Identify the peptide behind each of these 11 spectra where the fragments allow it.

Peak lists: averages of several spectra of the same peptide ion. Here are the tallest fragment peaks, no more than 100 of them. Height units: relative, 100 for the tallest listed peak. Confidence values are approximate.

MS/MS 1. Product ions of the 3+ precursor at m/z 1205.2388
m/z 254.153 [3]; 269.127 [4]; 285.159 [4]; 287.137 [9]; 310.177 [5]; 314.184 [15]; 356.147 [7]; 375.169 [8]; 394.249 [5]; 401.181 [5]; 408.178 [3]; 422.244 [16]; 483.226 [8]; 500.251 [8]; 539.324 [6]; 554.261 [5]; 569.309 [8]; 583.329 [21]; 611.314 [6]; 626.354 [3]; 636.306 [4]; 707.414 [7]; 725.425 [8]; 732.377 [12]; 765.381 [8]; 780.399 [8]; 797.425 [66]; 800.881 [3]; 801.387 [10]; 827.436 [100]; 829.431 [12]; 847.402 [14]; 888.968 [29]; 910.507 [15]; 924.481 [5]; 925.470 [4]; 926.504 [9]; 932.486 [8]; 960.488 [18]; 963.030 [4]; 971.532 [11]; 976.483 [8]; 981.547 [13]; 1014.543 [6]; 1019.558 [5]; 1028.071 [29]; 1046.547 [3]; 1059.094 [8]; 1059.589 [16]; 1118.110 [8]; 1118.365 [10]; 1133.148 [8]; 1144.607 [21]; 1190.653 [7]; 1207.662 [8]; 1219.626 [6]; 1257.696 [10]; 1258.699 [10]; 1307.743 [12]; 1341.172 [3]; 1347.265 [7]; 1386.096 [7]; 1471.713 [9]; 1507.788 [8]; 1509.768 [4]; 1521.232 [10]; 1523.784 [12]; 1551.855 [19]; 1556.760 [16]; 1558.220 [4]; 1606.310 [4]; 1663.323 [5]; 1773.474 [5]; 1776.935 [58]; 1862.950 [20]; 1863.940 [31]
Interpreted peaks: y6 = 797.425; y15 M+1 = 1863.940; y9 = 1144.607; y15 = 1862.950; b6++ = 314.184; y7 = 910.507; y8 = 981.547; y10 M+1 = 1258.699; y10 = 1257.696; internal PYN = 375.169; y12 = 1507.788; y6-NH3 = 780.399; internal PEE = 356.147; b10++ = 554.261; y2 = 310.177; internal NVA = 285.159
Interpretation: DKNVAVFD[+45.9877]TAFHQTMPEESYLYALPYNLYK (90%)
Calculated monoisotopic mass: 3612.6945 Da

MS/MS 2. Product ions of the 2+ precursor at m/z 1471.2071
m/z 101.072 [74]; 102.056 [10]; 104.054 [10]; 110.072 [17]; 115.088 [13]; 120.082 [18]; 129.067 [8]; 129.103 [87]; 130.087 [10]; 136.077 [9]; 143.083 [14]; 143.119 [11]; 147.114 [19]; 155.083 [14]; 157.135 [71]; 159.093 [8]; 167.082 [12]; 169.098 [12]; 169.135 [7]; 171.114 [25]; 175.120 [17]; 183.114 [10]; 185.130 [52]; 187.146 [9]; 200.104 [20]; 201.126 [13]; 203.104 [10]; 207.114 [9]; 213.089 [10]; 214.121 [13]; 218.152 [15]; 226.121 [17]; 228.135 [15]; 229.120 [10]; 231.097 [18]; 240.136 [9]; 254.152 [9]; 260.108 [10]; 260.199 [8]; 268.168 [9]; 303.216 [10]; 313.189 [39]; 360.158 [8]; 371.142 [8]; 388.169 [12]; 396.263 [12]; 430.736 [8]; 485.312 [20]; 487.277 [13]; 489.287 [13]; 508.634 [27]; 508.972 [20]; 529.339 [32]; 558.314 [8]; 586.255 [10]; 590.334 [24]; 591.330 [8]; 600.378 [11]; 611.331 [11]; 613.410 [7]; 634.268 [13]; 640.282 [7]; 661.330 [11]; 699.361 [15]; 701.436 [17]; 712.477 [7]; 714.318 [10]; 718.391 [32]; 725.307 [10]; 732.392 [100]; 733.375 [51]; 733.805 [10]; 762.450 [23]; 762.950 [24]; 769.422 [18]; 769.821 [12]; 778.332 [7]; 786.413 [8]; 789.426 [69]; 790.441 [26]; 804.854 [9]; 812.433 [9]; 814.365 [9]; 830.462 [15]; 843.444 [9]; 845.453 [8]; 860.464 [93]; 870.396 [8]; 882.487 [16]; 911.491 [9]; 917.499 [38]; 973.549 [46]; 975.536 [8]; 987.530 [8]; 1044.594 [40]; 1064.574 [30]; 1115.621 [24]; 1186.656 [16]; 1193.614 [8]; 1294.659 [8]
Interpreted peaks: y8 = 860.464; y1-H2O = 129.103; immonium Q = 101.072; a2 = 157.135; y7 = 789.426; b2 = 185.130; y9 = 973.549; y10 = 1044.594; b3 = 313.189; y6 = 718.391; y7 M+1 = 790.441; y11 = 1115.621; y5 = 590.334; y1 = 147.114; immonium H = 110.072; y12 = 1186.656; internal AAA = 214.121; y4 = 489.287; y2 = 303.216; immonium E = 102.056; immonium M = 104.054; y1-NH3 = 130.087; y8-NH3 = 843.444; y5 M+1 = 591.330
Interpretation: LAQM[+15.9949]QQLSHQDDDSAAAAALAAQTGERK (90%)
Calculated monoisotopic mass: 2940.3996 Da

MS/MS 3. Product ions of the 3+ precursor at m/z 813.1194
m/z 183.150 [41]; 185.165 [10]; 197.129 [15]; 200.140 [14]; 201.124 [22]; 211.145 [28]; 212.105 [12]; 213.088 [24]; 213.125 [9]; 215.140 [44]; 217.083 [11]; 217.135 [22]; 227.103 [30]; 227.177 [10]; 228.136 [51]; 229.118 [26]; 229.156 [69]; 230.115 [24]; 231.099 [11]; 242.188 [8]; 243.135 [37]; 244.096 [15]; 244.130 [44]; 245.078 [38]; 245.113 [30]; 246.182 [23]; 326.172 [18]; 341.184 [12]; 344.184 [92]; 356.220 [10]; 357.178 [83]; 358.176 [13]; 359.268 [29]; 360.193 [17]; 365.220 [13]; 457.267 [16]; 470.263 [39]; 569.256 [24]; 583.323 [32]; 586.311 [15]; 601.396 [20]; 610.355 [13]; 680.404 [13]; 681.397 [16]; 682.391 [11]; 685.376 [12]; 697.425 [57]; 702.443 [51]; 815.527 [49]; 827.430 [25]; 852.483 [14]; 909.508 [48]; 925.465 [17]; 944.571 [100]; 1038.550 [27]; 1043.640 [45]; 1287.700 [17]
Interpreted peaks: y8 = 944.571; internal EIT = 344.184; b3 = 357.178; y2-NH3 = 229.156; b6 = 697.425; b2 = 228.136; y6 = 702.443; y7 = 815.527; b8 = 909.508; y9 = 1043.640; internal IT = 215.140; b4 = 470.263; internal DE = 245.078; internal IE = 243.135; y3 = 359.268; internal DI = 229.118; internal PD = 213.088; internal PDIGAD = 569.256; y2 = 246.182; internal DI-CO = 201.124; y5 = 601.396; internal PDI = 326.172; y11 = 1287.700; internal ITEI = 457.267; internal VP = 197.129; internal GAD = 244.096; a2 = 200.140; b6-NH3 = 680.404; b3 M+1 = 358.176; internal TE = 231.099; internal DE-CO = 217.083; internal IEI = 356.220; internal IL = 227.177; internal IK = 242.188
Interpretation: [+43.0058]-AIEIKVPDIGADEVEITEILVK (99%)
Calculated monoisotopic mass: 2436.3363 Da

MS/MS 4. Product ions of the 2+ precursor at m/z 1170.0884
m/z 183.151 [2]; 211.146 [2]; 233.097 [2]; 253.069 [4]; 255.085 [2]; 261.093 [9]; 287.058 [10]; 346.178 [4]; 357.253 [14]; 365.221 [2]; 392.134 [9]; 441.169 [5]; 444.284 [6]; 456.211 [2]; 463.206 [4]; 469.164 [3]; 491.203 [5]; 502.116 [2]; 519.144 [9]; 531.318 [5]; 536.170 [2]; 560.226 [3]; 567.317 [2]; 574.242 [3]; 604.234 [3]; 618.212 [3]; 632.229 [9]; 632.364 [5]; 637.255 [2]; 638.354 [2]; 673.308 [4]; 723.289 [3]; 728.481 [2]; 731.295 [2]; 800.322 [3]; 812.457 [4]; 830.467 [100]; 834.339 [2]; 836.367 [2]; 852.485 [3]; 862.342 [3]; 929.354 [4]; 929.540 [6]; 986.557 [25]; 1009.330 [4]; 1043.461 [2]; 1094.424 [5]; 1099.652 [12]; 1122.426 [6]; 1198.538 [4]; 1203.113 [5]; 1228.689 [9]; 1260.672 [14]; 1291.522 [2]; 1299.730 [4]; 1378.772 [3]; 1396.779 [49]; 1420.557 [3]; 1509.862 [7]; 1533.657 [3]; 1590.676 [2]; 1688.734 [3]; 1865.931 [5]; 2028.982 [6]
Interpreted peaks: y8 = 830.467; y10 = 986.557; y3 = 357.253; y11 = 1099.652; b2 = 261.093; y12 = 1228.689; b3 = 392.134; y4 = 444.284; y9 = 929.540; y5 = 531.318; y6 = 632.364; b4 = 491.203; y13 = 1299.730; y8-H2O = 812.457; a4 = 463.206; internal PL-CO = 183.151; a2 = 233.097; internal PL = 211.146
Interpretation: MEMVYC[+57.0215]LLAELGVPTTSSPLK (99%)
Calculated monoisotopic mass: 2338.1623 Da

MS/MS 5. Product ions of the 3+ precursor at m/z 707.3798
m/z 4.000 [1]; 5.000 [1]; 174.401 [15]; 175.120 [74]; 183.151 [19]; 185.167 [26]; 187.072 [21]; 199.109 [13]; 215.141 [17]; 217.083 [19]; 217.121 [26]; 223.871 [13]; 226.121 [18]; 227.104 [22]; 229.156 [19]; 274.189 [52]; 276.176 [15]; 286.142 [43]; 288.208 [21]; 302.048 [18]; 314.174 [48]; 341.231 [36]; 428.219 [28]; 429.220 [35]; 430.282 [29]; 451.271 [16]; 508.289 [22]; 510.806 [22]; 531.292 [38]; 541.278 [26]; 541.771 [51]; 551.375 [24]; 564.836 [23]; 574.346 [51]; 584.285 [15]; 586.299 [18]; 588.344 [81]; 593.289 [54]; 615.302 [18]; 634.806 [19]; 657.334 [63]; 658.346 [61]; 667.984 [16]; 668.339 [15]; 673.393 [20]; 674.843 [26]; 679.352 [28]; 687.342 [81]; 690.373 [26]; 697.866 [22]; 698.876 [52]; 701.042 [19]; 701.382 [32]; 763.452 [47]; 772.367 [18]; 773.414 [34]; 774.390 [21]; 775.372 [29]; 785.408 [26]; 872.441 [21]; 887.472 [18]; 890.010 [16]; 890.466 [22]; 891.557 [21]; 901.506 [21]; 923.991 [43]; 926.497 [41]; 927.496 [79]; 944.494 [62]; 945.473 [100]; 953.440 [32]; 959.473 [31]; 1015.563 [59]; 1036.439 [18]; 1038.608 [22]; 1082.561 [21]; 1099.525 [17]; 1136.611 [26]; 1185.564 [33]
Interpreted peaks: y8 = 945.473; b10++ = 588.344; y1 = 175.120; y2 = 274.189; y9++ = 541.771; b7 = 763.452; b16++ = 923.991; y4 = 531.292; b3 = 341.231; precursor-H2O+++ = 701.382; y6 = 775.372; y11++ = 679.352; y13++ = 785.408; b5 = 551.375; b9 = 1038.608; y15++ = 890.466; b9-H2O++ = 510.806; b8 = 891.557; y9 = 1082.561; b12++ = 673.393; y10++ = 615.302
Interpretation: ALRPLPDKFHGLQ[+0.9840]DQEVR (95%)
Calculated monoisotopic mass: 2119.1174 Da

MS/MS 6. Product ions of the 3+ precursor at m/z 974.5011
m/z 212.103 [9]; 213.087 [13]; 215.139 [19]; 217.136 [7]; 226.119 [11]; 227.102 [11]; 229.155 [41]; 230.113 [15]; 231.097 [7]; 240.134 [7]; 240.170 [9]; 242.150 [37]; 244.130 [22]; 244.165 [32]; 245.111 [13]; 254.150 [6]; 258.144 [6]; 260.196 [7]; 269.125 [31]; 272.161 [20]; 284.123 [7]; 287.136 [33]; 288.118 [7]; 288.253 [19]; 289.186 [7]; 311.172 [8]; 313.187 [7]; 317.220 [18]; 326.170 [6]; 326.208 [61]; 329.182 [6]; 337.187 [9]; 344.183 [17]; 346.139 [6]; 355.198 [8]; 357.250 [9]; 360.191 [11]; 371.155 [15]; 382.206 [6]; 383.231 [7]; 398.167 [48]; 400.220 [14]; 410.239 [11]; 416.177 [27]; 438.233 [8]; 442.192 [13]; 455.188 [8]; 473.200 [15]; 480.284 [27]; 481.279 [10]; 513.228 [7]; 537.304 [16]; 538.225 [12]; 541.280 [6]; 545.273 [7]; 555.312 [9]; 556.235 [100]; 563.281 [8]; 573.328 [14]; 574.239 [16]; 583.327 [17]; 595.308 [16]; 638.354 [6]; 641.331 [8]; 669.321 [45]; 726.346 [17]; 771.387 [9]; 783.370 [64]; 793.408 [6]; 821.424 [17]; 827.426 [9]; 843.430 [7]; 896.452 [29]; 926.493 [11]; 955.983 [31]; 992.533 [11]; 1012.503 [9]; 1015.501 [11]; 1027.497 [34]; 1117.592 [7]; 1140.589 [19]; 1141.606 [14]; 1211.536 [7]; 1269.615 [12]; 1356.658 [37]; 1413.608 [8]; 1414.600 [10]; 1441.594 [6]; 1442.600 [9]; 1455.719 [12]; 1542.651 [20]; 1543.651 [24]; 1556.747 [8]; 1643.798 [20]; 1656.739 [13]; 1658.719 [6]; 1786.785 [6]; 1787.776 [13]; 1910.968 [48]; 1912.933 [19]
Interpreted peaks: y7 = 783.370; y18 = 1910.968; y12 = 1356.658; y9 = 1027.497; y18++ = 955.983; y8 = 896.452; y4 = 480.284; b3 = 244.130; internal GTI = 272.161; y15 = 1643.798; y10 = 1140.589; y3 = 317.220; y6 = 726.346; y5 = 595.308; y10 M+1 = 1141.606; y11 = 1269.615; y13 = 1455.719; b3-H2O = 226.119; y4 M+1 = 481.279; internal PGISTV = 555.312; internal PGIS = 355.198; y14 = 1556.747; internal GIS-H2O = 240.134; y21++ = 1117.592; y2 = 260.196; internal GIS = 258.144; internal GTI-H2O = 254.150
Interpretation: AATE[+43.9898]GTIPLIPGISTVSELMLGMDYGLK (99%)
Calculated monoisotopic mass: 2920.4813 Da

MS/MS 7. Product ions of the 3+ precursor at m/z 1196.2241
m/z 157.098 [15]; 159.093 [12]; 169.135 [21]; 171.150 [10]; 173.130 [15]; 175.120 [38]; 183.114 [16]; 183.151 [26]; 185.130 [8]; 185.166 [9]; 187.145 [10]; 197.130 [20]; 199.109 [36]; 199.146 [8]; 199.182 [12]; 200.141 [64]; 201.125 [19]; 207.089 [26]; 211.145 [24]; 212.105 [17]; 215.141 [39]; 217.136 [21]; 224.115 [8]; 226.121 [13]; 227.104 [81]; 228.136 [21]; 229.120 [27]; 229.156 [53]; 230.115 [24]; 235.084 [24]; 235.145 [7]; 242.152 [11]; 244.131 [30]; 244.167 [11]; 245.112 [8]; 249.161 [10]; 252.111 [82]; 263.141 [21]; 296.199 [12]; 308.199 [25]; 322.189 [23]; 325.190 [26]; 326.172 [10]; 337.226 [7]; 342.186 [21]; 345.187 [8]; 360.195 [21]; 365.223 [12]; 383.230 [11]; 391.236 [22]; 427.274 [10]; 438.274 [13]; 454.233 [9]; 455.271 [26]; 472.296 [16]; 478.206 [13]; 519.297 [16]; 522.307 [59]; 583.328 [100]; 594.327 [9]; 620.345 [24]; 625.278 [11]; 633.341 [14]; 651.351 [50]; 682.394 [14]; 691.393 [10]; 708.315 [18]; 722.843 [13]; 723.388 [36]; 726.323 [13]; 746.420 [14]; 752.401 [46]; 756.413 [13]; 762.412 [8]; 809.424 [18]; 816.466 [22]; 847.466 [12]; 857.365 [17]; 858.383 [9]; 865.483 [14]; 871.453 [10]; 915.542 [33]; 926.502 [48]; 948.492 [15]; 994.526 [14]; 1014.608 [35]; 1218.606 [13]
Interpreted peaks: b2 = 252.111; y4 = 522.307; y5 = 651.351; y6 = 752.401; y1 = 175.120; b2-NH3 = 235.084; y2 = 322.189; b6-H2O = 708.315; b7 = 857.365; y5-H2O = 633.341; y7 = 865.483; y8 = 994.526; b4 = 478.206; b6 = 726.323; y20-H2O++ = 1218.606; y7-H2O = 847.466; b5 = 625.278; y14++ = 871.453; a2 = 224.115
Interpretation: HNPEFTMM[+15.9949]ELYMAYADYKDLIELTESLFR (45%) / HNPEFTMMELYM[+15.9949]AYADYKDLIELTESLFR (40%)

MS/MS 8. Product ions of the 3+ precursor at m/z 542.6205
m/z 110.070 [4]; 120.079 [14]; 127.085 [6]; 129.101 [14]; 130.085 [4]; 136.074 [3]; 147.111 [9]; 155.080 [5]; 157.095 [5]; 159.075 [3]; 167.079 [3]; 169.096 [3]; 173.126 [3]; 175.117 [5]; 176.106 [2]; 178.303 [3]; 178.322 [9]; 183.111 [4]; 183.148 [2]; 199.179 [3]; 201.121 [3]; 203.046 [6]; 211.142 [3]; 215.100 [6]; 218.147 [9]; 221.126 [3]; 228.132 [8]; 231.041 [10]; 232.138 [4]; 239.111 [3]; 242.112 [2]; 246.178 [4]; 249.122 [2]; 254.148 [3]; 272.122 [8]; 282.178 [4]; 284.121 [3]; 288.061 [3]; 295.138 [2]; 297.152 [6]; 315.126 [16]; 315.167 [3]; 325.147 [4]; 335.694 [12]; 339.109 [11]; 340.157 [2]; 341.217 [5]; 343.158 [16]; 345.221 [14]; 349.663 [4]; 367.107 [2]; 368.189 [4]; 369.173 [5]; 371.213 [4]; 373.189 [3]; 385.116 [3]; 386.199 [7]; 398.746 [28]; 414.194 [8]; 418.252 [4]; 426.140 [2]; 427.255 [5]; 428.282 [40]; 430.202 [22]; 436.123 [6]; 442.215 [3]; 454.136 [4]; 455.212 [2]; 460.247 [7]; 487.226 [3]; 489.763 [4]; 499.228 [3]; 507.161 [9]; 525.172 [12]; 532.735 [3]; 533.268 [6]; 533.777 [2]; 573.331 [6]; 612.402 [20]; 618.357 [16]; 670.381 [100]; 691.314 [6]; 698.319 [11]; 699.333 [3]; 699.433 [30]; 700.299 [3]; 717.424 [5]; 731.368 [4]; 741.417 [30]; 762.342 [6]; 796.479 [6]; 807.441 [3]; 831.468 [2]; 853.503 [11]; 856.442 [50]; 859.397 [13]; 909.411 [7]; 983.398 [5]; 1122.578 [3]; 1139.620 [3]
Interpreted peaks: y6 = 618.357; y1-H2O = 129.101; immonium F = 120.079; b6 = 698.319; y1 = 147.111; b8 = 909.411; y7 = 717.424; y1-NH3 = 130.085; y2 = 246.178; b14-H2O++ = 731.368; b6++ = 349.663; immonium H = 110.070; a2 = 221.126; b6 M+1 = 699.333; y11-NH3 = 1122.578; b4 = 487.226; y11 = 1139.620; b2 = 249.122; y8 = 831.468; b8++ = 455.212
Interpretation: FTTHPNPNVGCVIVK (90%)
Calculated monoisotopic mass: 1624.8395 Da

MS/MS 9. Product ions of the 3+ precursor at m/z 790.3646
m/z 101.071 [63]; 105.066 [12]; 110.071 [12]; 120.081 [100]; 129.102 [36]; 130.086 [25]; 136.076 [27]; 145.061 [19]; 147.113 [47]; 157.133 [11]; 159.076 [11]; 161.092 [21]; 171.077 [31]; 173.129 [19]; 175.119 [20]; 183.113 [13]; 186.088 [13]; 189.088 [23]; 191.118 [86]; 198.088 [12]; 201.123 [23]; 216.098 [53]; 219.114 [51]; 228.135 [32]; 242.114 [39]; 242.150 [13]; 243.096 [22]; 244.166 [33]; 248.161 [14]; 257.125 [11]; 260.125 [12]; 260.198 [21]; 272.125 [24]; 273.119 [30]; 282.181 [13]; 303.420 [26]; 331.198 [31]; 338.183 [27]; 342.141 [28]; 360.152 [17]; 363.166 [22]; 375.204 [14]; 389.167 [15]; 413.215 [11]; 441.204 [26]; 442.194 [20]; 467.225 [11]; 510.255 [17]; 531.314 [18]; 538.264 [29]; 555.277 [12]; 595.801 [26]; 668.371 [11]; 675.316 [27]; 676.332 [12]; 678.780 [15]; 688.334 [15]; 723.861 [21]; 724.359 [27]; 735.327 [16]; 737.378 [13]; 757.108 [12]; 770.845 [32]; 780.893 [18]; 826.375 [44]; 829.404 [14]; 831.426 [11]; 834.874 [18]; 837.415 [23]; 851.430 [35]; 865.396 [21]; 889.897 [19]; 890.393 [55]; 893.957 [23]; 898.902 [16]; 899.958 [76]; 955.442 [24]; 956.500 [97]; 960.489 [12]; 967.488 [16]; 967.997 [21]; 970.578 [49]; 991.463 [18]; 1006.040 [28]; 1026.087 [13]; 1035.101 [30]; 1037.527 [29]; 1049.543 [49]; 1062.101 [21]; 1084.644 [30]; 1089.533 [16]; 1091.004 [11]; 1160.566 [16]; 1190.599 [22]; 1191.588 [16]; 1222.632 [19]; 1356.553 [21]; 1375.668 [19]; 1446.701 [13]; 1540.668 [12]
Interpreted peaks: immonium F = 120.081; immonium Q = 101.071; y14-NH3++ = 890.393; b3-H2O = 242.114; y12++ = 770.845; b2-H2O = 171.077; y4 = 538.264; y2 = 338.183; y5 = 675.316; immonium Y = 136.076; internal AEA = 272.125; y15++ = 955.442; b2 = 189.088; y6 = 865.396; y10 = 1356.553; a2 = 161.092; y1 = 175.119; b5-H2O = 442.194; y14-H2O++ = 889.897; y13++ = 834.874; y11++ = 735.327; y14++ = 898.902; y10++ = 678.780; b4 = 389.167; b8 = 829.404; y12 = 1540.668; immonium H = 110.071; b6-H2O = 555.277; b3 = 260.125; y3 = 467.225; y18++ = 1091.004
Interpretation: TSAEALQQAIDDNFW[+3.9949]HAEYR (99%)
Calculated monoisotopic mass: 2368.0720 Da

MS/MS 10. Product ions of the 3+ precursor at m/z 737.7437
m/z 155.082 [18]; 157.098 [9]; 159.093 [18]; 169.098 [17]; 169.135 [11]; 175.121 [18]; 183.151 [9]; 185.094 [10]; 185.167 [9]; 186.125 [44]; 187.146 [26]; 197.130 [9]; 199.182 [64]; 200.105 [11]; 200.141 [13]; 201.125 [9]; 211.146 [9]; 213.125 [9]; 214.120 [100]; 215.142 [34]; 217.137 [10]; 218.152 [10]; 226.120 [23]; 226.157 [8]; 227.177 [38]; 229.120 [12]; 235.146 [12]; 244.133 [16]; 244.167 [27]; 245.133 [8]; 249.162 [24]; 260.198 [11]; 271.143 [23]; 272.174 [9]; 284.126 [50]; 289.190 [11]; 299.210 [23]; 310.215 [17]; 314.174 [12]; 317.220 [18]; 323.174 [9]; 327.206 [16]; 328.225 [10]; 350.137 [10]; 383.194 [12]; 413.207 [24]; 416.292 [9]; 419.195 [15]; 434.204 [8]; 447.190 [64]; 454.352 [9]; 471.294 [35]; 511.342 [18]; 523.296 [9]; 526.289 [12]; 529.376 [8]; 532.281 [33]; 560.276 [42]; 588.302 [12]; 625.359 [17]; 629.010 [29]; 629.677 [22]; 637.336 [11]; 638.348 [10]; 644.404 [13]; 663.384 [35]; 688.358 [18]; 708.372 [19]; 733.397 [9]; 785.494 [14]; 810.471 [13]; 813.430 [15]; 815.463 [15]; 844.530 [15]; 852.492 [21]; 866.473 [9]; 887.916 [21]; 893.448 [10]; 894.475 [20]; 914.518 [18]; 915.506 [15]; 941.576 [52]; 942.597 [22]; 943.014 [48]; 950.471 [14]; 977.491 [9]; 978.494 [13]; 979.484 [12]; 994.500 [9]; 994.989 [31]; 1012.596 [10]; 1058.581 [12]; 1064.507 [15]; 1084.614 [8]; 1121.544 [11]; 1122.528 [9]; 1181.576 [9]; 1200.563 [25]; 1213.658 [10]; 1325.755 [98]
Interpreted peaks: y1 = 175.121; y8 = 914.518; y8 M+1 = 915.506; y7-NH3 = 810.471; y11 = 1213.658; y2 = 272.174; y14-NH3++ = 733.397; y10 = 1084.614
Interpretation: MNKEILAVVEAVSNEKALPR (85%) / GGVIPGEYIPAVDKGIQEQLK (5%)
Calculated monoisotopic mass: 2210.2093 Da

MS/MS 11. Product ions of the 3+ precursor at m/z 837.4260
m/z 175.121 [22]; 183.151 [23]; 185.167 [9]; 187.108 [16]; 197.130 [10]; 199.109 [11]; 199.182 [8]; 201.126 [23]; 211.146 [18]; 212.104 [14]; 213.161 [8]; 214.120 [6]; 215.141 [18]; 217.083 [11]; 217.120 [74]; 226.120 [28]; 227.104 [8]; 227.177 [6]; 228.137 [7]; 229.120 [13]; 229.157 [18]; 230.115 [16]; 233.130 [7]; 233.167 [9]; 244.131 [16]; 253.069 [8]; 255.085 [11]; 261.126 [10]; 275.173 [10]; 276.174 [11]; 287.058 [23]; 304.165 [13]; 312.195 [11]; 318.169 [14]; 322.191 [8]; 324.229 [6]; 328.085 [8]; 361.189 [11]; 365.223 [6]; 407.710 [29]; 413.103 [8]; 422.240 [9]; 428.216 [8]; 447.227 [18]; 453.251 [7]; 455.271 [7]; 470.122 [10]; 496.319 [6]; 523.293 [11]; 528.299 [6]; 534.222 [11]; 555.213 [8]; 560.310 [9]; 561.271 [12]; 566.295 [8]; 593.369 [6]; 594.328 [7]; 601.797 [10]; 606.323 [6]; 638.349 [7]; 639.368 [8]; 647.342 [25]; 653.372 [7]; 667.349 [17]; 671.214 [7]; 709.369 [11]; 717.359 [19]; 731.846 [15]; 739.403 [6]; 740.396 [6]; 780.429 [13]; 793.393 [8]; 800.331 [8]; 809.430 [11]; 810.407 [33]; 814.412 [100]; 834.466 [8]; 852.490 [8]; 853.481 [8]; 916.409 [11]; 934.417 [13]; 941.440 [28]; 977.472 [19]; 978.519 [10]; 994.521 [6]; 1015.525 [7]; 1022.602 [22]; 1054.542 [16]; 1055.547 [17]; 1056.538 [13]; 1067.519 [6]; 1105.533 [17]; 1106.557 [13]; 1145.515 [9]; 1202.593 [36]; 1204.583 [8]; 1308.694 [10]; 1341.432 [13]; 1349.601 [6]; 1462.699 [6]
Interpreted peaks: y8 = 814.412; y12 = 1202.593; y8++ = 407.710; internal PGA = 226.120; y1 = 175.121; y7 = 717.359; y9 = 977.472; y11 = 1105.533; y2 = 304.165; y5 = 561.271; y12++ = 601.797; b11 = 1308.694; internal VGA = 228.137; internal MPII = 455.271; y19-H2O++ = 994.521; internal PII = 324.229; internal GVG = 214.120
Interpretation: F[+0.9840]KMPIITFIDTPGAYPGVGAEER (90%)
Calculated monoisotopic mass: 2509.2563 Da

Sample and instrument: The sample derives from Escherichia coli. Precursor fragmentation: HCD.